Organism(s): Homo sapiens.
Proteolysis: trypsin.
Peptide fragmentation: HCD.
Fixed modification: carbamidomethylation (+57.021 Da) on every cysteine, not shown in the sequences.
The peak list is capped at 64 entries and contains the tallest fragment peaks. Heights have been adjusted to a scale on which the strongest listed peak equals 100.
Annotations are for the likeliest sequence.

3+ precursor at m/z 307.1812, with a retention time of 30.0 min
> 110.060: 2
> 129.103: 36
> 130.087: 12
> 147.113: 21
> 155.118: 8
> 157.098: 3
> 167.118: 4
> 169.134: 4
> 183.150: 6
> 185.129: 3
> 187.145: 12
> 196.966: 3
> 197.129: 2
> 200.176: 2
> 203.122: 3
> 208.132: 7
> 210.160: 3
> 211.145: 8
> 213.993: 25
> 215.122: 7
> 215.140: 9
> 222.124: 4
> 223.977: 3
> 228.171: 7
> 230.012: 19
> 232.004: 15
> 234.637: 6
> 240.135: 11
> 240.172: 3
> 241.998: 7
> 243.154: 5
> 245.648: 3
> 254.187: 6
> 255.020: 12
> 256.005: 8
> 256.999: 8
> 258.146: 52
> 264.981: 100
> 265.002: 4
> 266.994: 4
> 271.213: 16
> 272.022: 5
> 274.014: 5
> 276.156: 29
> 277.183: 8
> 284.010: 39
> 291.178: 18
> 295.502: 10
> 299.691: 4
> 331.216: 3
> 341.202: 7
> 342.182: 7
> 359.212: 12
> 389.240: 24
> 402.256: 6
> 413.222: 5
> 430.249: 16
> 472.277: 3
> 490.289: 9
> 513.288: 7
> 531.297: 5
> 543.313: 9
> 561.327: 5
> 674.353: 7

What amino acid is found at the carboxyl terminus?
Lysine, written K.

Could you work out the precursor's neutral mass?
918.522 Da, from (m/z − 1.00728) × 3.

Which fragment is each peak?
y1 = 147.113; y2 = 276.156; y3 = 389.240; y4 = 490.289; y4++ = 245.648; y5 = 561.327; b2 = 228.171; b3 = 359.212; b4 = 430.249; b5 = 531.297; y1-H2O = 129.103; y1-NH3 = 130.087; y2-H2O = 258.146; y4-H2O = 472.277; y5-H2O = 543.313; y6-H2O = 674.353; b2-H2O = 210.160; b2-NH3 = 211.145; b3-H2O = 341.202; b3-NH3 = 342.182; b4-NH3 = 413.222; b5-H2O = 513.288; a2 = 200.176; a3 = 331.216; a4 = 402.256

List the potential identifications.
{"KVMATIEK": "99%"}